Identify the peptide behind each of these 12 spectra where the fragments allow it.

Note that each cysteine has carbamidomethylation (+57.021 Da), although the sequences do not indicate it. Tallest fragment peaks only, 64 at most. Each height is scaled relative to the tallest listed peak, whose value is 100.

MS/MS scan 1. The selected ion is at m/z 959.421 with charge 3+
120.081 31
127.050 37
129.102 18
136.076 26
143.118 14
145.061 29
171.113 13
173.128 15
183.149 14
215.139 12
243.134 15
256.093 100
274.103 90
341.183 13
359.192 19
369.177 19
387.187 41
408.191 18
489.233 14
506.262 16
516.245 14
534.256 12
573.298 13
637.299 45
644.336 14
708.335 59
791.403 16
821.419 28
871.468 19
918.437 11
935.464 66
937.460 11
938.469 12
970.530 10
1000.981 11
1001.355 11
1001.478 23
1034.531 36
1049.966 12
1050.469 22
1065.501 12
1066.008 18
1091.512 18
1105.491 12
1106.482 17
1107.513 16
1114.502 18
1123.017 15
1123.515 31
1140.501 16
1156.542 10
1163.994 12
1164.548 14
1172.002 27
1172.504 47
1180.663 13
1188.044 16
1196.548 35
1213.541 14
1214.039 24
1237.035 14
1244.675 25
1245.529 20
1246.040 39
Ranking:
1. GSELFDESNSDHFS[Phospho]PIVNLATQNM[Oxidation]K - high, 90%
PTMs: phosphorylation on S14 and oxidation on M24 | Observed mass: 2875.241 Da
Peak labels:
- 120.081: imm(F)
- 127.050: b2-H2O
- 129.102: y1-H2O
- 145.061: b2
- 215.139: internal EL-CO
- 243.134: internal EL
- 256.093: b3-H2O
- 274.103: b3
- 359.192: a4
- 369.177: b4-H2O
- 387.187: b4
- 408.191: y3
- 506.262: a5
- 516.245: b5-H2O
- 534.256: b5
- 573.298: y5-CH4SO
- 637.299: y5
- 644.336: y6-CH4SO
- 708.335: y6
- 821.419: y7
- 871.468: y8-CH4SO
- 918.437: y8-NH3
- 935.464: y8
- 970.530: y9-CH4SO
- 1000.981: y18-H3PO4²⁺
- 1001.478: y18-H3PO4²⁺+i
- 1034.531: y9
- 1049.966: y18²⁺
- 1050.469: y18²⁺+i
- 1065.501: y19-H3PO4²⁺
- 1066.008: y19-H3PO4²⁺+i
- 1105.491: y19-H2O²⁺
- 1123.017: y20-H3PO4²⁺
- 1123.515: y20-H3PO4²⁺+i
- 1172.002: y20²⁺
- 1172.504: y20²⁺+i
- 1180.663: y11-CH4SO
- 1196.548: y21-H3PO4²⁺
- 1213.541: y21-CH4SO²⁺
- 1214.039: y21-CH4SO²⁺+i
- 1237.035: y21-NH3²⁺
- 1244.675: y11
- 1245.529: y21²⁺
- 1246.040: y21²⁺+i

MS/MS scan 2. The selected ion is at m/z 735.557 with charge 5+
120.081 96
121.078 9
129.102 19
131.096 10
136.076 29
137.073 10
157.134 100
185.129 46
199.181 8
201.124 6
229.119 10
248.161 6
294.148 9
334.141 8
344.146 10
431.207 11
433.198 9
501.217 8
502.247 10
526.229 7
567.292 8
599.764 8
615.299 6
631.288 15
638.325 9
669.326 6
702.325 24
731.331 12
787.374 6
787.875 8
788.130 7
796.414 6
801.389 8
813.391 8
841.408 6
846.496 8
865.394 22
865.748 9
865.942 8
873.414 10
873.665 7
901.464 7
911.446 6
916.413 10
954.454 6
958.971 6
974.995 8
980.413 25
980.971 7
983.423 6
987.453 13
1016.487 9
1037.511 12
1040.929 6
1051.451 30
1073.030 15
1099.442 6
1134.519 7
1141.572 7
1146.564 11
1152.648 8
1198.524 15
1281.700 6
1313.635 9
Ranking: unassigned
Observed mass: 3672.749 Da

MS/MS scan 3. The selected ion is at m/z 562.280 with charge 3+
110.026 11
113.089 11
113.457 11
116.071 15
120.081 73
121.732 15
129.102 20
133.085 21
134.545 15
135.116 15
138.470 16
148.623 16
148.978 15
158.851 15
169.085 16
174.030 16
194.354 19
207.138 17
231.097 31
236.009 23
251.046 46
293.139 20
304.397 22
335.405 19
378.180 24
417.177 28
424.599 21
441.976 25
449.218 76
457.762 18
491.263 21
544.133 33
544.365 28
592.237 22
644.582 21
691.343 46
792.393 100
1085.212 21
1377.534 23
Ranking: none found
Observed mass: 1683.818 Da

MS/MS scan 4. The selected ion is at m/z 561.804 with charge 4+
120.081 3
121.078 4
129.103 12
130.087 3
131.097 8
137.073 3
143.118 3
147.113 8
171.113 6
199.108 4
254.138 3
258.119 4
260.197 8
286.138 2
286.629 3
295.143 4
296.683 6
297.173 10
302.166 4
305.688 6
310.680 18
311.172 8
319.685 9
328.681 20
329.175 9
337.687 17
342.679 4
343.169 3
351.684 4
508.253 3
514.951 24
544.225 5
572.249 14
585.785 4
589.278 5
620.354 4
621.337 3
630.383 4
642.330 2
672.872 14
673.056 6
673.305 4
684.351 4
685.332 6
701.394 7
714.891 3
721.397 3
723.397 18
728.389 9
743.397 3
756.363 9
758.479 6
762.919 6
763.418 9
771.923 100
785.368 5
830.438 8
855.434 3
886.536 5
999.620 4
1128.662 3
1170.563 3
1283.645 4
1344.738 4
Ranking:
1. QKQM[Oxidation]GLPTSEELQKQEILK - very high, 99%
PTMs: oxidation on M4 | Observed mass: 2243.187 Da
Peak labels:
- 120.081: b2-H2O²⁺
- 129.103: y1-H2O
- 130.087: y1-NH3
- 143.118: internal GL-CO
- 147.113: y1
- 171.113: internal GL
- 199.108: internal PT
- 258.119: b4-NH3²⁺
- 260.197: y2
- 286.138: b5-H2O²⁺
- 286.629: b5-NH3²⁺
- 295.143: b5²⁺
- 342.679: b6-H2O²⁺
- 343.169: b6-NH3²⁺
- 351.684: b6²⁺
- 514.951: y13³⁺
- 544.225: internal PTSEE
- 572.249: b5-NH3
- 589.278: b5
- 620.354: y10-H2O²⁺
- 630.383: y5
- 672.872: y11²⁺
- 684.351: b6-H2O
- 685.332: b6-NH3
- 714.891: y12-NH3²⁺
- 723.397: y12²⁺
- 758.479: y6
- 762.919: y13-H2O²⁺
- 763.418: y13-NH3²⁺
- 771.923: y13²⁺
- 886.536: y7
- 999.620: y8
- 1128.662: y9
- 1344.738: y11

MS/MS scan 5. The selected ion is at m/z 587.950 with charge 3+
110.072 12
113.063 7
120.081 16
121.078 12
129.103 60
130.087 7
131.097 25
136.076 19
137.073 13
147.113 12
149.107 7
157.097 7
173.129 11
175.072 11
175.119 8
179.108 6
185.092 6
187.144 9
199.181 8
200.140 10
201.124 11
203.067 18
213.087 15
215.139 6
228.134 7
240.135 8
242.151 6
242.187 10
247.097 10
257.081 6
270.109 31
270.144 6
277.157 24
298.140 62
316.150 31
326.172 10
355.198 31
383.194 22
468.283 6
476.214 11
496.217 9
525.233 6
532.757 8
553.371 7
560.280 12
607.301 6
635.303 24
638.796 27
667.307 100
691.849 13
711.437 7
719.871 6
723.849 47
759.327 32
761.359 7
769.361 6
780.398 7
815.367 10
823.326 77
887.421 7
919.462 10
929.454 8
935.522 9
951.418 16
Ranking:
1. DSLLGPDIKPDDSM[Oxidation]SR - very high, 99%
PTMs: oxidation on M14 | Observed mass: 1760.828 Da
Peak labels:
- 173.129: internal SL-CO
- 175.072: a2
- 175.119: y1
- 185.092: internal PD-CO
- 201.124: internal SL
- 203.067: b2
- 213.087: internal PD
- 242.187: internal IK
- 270.109: internal GPD
- 298.140: b3-H2O
- 316.150: b3
- 326.172: internal PDI
- 383.194: internal LGPD
- 476.214: y8²⁺
- 496.217: y4
- 532.757: y9²⁺
- 635.303: y12-CH4SO²⁺
- 638.796: y11²⁺
- 667.307: y12²⁺
- 691.849: y13-CH4SO²⁺
- 723.849: y13²⁺
- 759.327: y7-CH4SO
- 780.398: y14²⁺
- 823.326: y7
- 887.421: y8-CH4SO
- 951.418: y8

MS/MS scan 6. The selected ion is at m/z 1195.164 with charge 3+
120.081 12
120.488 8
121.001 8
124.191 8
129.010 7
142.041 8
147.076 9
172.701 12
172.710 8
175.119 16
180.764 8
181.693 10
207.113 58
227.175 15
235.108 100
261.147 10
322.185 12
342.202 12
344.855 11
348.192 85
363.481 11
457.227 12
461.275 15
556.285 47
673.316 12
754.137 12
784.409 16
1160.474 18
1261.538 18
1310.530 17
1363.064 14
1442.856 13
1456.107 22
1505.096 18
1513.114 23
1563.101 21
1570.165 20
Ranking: not identified
Observed mass: 3582.470 Da

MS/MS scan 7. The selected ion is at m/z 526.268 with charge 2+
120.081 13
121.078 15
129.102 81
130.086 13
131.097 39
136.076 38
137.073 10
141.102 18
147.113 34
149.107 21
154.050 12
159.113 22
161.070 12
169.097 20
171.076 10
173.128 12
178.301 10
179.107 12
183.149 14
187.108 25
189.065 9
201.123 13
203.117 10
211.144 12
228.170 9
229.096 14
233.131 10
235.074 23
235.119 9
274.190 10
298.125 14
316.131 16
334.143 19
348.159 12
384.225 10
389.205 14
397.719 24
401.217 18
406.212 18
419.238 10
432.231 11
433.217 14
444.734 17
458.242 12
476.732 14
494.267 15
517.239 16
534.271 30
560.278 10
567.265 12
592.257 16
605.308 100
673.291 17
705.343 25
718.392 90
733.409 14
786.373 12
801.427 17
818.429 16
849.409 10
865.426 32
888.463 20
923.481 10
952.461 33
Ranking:
1. VSM[Oxidation]LAQCVK - very high, 99%
PTMs: oxidation on M3 | Observed mass: 1050.521 Da
Peak labels:
- 129.102: y1-H2O
- 130.086: y1-NH3
- 147.113: y1
- 159.113: a2
- 169.097: b2-H2O
- 187.108: b2
- 228.170: y2-H2O
- 316.131: b3-H2O
- 334.143: b3
- 348.159: internal SM[Oxidation]L
- 401.217: y7-CH4SO²⁺
- 406.212: y3
- 433.217: y7²⁺
- 444.734: y8-CH4SO²⁺
- 476.732: y8²⁺
- 494.267: p-CH4SO²⁺
- 517.239: y4-NH3
- 534.271: y4
- 605.308: y5
- 718.392: y6
- 801.427: y7-CH4SO
- 865.426: y7
- 888.463: y8-CH4SO
- 952.461: y8

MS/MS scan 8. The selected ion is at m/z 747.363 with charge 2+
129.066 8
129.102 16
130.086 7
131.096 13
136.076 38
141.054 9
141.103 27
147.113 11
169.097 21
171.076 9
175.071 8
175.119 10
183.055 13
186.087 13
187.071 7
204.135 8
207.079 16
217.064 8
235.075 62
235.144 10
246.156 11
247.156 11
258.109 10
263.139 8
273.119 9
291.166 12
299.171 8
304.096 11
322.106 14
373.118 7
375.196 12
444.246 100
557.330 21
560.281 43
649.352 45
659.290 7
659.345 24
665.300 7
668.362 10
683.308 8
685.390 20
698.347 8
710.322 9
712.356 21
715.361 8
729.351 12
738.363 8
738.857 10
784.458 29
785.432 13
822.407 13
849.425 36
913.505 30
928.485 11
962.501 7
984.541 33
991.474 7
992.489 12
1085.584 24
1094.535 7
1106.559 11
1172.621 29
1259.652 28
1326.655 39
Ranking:
1. M[Oxidation]SSSTAEVQLPAEK - very high, 99%
PTMs: oxidation on M1 | Observed mass: 1492.711 Da
Peak labels:
- 129.102: y1-H2O
- 130.086: y1-NH3
- 141.103: internal PA-CO
- 147.113: y1
- 169.097: internal PA
- 171.076: b2-CH4SO
- 175.071: internal SS
- 207.079: a2
- 217.064: b2-H2O
- 235.075: b2
- 258.109: b3-CH4SO
- 304.096: b3-H2O
- 322.106: b3
- 444.246: y4
- 557.330: y5
- 668.362: y6-NH3
- 685.390: y6
- 715.361: p-CH4SO²⁺
- 738.363: p-H2O²⁺
- 738.857: p-NH3²⁺
- 784.458: y7
- 913.505: y8
- 984.541: y9
- 1085.584: y10
- 1172.621: y11
- 1259.652: y12

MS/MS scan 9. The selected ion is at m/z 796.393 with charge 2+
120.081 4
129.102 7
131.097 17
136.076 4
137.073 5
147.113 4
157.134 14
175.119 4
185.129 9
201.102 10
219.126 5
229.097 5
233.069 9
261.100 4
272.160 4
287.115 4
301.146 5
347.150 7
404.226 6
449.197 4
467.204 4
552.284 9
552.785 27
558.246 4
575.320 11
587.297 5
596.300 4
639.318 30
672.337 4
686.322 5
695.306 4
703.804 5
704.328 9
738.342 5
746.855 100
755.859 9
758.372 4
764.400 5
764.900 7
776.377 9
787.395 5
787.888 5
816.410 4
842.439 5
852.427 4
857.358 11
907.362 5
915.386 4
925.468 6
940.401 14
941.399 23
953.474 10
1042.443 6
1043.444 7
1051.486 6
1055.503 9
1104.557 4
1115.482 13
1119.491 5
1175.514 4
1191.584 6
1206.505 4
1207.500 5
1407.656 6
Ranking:
1. ALSESTNLHPFM[Oxidation]TK - very high, 99%
PTMs: oxidation on M12 | Observed mass: 1590.771 Da
Peak labels:
- 120.081: imm(F)
- 129.102: y1-H2O
- 147.113: y1
- 157.134: a2
- 185.129: b2
- 272.160: b3
- 552.785: y9²⁺
- 575.320: y5-CH4SO
- 587.297: y10-H2O²⁺
- 596.300: y10²⁺
- 639.318: y5
- 672.337: y12-CH4SO²⁺
- 704.328: y12²⁺
- 758.372: y6-H2O
- 764.400: p-CH4SO²⁺
- 764.900: p-CH4SO²⁺+i
- 776.377: y6
- 787.395: p-H2O²⁺
- 787.888: p-NH3²⁺
- 816.410: b8
- 925.468: a9
- 953.474: b9
- 1104.557: y9
- 1191.584: y10
- 1407.656: y12

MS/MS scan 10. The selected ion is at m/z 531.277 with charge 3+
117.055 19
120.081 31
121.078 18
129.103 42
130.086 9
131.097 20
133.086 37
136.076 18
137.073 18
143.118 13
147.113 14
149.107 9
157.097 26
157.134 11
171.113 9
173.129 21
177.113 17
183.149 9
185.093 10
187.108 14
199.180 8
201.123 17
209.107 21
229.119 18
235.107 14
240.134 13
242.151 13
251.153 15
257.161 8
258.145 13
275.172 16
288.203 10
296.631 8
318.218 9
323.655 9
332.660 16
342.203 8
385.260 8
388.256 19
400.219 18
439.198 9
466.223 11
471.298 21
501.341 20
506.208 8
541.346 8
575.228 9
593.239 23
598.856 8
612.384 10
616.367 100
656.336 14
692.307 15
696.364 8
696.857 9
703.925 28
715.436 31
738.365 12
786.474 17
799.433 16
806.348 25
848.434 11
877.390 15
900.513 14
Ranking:
1. FPNM[Oxidation]SVNAVDLLQK - very high, 99%
PTMs: oxidation on M4 | Observed mass: 1590.809 Da
Peak labels:
- 120.081: imm(F)
- 129.103: y1-H2O
- 130.086: y1-NH3
- 147.113: y1
- 257.161: y2-H2O
- 258.145: y2-NH3
- 275.172: y2
- 342.203: internal DLL
- 388.256: y3
- 501.341: y4
- 506.208: b4
- 575.228: b5-H2O
- 593.239: b5
- 616.367: y5
- 692.307: b6
- 715.436: y6
- 786.474: y7
- 806.348: b7
- 877.390: b8
- 900.513: y8

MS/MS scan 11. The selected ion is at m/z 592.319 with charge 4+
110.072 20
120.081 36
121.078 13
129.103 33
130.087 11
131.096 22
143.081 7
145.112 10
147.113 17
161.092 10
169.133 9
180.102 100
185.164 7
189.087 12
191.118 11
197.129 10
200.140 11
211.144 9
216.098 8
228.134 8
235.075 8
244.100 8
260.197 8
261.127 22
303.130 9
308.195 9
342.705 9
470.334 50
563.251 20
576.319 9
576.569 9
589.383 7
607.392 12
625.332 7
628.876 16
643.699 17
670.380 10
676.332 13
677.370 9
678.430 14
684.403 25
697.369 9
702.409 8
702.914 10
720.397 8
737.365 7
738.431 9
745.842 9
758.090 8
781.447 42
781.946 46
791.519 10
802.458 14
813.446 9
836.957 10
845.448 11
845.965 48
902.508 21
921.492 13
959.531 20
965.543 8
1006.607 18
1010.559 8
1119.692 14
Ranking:
1. IM[Oxidation]STNLESAFHLSQIAHPLLK - very high, 99%
PTMs: oxidation on M2 | Observed mass: 2365.247 Da
Peak labels:
- 110.072: imm(H)
- 120.081: imm(F)
- 129.103: y1-H2O
- 130.087: y1-NH3
- 147.113: y1
- 161.092: internal ST-CO
- 189.087: internal ST
- 197.129: b2-CH4SO
- 200.140: internal NL-CO
- 211.144: internal PL
- 216.098: internal TN
- 228.134: internal NL
- 235.075: internal M[Oxidation]S
- 260.197: y2
- 261.127: b2
- 303.130: internal STN
- 470.334: y4
- 563.251: b5
- 576.319: p-CH4SO⁴⁺
- 576.569: p-CH4SO⁴⁺+i
- 607.392: y5
- 628.876: y11²⁺
- 676.332: b6
- 678.430: y6
- 702.409: y12²⁺
- 702.914: y12²⁺+i
- 781.447: y14²⁺
- 781.946: y14²⁺+i
- 791.519: y7
- 836.957: y15-H2O²⁺
- 845.965: y15²⁺
- 902.508: y16²⁺
- 959.531: y17²⁺
- 1006.607: y9
- 1119.692: y10

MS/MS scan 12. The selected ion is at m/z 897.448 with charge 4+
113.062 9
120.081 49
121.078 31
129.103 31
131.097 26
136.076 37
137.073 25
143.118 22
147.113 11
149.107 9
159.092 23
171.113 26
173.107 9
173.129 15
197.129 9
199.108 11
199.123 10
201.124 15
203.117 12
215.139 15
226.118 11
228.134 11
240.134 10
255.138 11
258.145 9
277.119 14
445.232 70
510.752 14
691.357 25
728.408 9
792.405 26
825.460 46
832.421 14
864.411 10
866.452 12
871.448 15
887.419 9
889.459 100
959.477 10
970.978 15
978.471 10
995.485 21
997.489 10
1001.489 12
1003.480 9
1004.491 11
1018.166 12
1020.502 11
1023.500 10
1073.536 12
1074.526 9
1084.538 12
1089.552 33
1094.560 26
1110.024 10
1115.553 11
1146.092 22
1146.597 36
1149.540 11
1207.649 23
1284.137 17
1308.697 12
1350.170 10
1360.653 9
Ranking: none found
Observed mass: 3585.763 Da

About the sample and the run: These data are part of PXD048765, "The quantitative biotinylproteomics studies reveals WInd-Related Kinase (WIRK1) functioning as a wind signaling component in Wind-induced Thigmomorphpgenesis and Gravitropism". The sample derives from Arabidopsis thaliana. For these measurements the instrument was Orbitrap Fusion Lumos.